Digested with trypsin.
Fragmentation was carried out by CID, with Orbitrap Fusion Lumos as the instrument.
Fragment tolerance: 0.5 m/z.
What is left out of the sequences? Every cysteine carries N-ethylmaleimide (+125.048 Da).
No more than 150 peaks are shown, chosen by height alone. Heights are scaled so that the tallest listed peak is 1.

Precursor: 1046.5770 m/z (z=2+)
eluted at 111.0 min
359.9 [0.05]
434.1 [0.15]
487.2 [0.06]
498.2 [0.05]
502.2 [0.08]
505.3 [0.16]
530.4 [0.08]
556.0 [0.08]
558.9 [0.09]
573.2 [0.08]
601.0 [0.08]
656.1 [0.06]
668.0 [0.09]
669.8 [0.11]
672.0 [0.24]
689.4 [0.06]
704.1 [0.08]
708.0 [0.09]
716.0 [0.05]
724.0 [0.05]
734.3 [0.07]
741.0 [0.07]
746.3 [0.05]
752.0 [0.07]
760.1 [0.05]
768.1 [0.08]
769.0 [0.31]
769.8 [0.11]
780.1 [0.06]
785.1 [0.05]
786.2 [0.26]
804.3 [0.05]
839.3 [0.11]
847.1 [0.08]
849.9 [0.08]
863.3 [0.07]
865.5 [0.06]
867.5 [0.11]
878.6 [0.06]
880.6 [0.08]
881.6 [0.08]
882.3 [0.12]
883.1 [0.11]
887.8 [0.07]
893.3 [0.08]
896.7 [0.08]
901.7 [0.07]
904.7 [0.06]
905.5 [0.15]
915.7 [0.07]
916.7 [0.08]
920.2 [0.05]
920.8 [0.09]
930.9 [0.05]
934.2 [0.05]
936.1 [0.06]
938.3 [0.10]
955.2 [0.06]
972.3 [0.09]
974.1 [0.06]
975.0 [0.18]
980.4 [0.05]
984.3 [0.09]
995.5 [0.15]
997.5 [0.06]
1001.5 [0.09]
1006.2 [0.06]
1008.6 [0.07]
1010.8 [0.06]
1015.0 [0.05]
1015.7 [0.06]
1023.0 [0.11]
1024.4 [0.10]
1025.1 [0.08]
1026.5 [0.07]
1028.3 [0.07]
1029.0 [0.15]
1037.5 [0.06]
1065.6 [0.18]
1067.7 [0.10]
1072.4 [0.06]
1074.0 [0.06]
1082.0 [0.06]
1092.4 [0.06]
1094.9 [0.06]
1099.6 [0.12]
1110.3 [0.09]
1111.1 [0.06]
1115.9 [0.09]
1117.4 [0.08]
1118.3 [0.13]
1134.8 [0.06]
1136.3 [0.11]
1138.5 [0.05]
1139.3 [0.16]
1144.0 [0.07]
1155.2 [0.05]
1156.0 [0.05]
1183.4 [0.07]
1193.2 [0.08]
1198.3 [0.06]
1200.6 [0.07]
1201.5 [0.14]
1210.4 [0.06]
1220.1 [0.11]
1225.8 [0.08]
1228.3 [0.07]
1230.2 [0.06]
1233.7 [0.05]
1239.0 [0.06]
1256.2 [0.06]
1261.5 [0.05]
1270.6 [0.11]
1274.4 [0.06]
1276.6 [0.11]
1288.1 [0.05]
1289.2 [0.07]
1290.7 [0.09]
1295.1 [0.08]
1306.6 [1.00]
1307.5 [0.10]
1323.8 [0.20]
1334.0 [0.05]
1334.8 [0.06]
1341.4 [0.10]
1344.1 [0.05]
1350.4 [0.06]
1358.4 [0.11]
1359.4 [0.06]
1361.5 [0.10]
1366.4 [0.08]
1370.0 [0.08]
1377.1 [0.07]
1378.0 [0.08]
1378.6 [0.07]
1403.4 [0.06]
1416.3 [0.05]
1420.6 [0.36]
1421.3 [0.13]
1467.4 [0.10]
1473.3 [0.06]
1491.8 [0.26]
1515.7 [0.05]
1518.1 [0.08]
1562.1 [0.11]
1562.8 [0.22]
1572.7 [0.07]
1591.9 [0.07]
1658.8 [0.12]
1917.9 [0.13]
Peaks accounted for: 434.1: y3; 487.2: y4-H2O; 502.2: a5; 505.3: y4; 530.4: b5; 556.0: y9^2+; 573.2: a6; 601.0: b6; 668.0: y5; 769.0: y6; 786.2: b8; 882.3: y7; 995.5: y8; 1092.4: y9-H2O; 1110.3: y9; 1111.1: y9 isotope; 1306.6: y11; 1307.5: y11 isotope; 1323.8: b13; 1420.6: y12; 1491.8: y13; 1562.8: y14; 1658.8: b16
Ranking:
* GIFLVAANPVDILTYATWK (prob. 99%)
Calculated mass: 2091.1405 Da
Precursor mass error: -0.5 ppm
Share of listed intensity explained: 29%
Neutral mass: 2091.139 Da
Order not shown by the fragments: G1-V5, P9-V10, T17-K19